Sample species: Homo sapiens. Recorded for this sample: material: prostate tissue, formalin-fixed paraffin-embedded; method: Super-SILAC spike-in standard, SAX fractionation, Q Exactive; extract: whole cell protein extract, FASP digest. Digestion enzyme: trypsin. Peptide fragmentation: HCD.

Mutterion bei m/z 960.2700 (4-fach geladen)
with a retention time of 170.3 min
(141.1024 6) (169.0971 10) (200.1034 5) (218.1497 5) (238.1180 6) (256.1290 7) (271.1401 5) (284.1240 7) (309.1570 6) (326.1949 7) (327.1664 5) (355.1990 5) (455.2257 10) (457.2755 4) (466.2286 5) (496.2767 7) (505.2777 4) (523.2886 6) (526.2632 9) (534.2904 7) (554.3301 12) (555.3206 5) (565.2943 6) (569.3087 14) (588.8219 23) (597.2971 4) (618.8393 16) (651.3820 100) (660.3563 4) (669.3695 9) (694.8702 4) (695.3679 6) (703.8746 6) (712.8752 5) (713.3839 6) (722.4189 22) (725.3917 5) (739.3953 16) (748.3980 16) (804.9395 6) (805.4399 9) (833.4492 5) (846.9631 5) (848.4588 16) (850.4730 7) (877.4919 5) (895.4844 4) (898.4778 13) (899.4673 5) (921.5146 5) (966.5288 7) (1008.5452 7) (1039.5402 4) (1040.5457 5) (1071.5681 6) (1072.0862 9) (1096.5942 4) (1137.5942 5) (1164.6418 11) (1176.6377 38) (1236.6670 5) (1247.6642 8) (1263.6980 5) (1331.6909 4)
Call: YRLPPGVDPAAVTSALSPEGVLSIQAAPASAQAPPPAAAK selected as M+1
How sure: 0.90
Other possibilities: none
Molecular formula: C172H278N46O53
Monoisotopic mass: 3836.0472 Da
Share of listed intensity explained: 79%
Organism: Homo sapiens
Order not shown by the fragments: Y1-D8, P9-A11, P18-V21, L22-A26, P28-A29, P36-A38, A39-K40
What each peak is:
(141.1024 6) [internal PA-CO] (169.0971 10) [internal PA] (200.1034 5) [internal QA] (218.1497 5) [y_2] (238.1180 6) [internal PAS-H2O] (256.1290 7) [internal PAS] (271.1401 5) [internal QAA] (284.1240 7) [internal DPA] (309.1570 6) [?] (326.1949 7) [y_7 2+] (327.1664 5) [internal APAS] (355.1990 5) [?] (455.2257 10) [internal PASAQ] (457.2755 4) [y_5] (466.2286 5) [internal PPGVD] (496.2767 7) [internal PEGVL] (505.2777 4) [internal PPPAAA] (523.2886 6) [?] (526.2632 9) [internal PASAQA] (534.2904 7) [?] (554.3301 12) [y_6] (555.3206 5) [?] (565.2943 6) [?] (569.3087 14) [b_11 2+] (588.8219 23) [y_13 2+] (597.2971 4) [?] (618.8393 16) [b_12 2+] (651.3820 100) [y_7] (660.3563 4) [b_13-H2O 2+] (669.3695 9) [b_13 2+] (694.8702 4) [?] (695.3679 6) [?] (703.8746 6) [b_14-H2O 2+] (712.8752 5) [b_14 2+] (713.3839 6) [?] (722.4189 22) [y_8] (725.3917 5) [?] (739.3953 16) [b_15-H2O 2+] (748.3980 16) [b_15 2+] (804.9395 6) [b_16 2+] (805.4399 9) [b_16 2+ M+1] (833.4492 5) [y_9-NH3] (846.9631 5) [?] (848.4588 16) [b_17 2+] (850.4730 7) [y_9] (877.4919 5) [?] (895.4844 4) [?] (898.4778 13) [b_8] (899.4673 5) [?] (921.5146 5) [y_10] (966.5288 7) [?] (1008.5452 7) [y_11] (1039.5402 4) [b_21 2+] (1040.5457 5) [?] (1071.5681 6) [y_23 2+] (1072.0862 9) [?] (1096.5942 4) [?] (1137.5942 5) [b_11] (1164.6418 11) [?] (1176.6377 38) [y_13] (1236.6670 5) [b_12] (1247.6642 8) [y_14] (1263.6980 5) [?] (1331.6909 4) [?]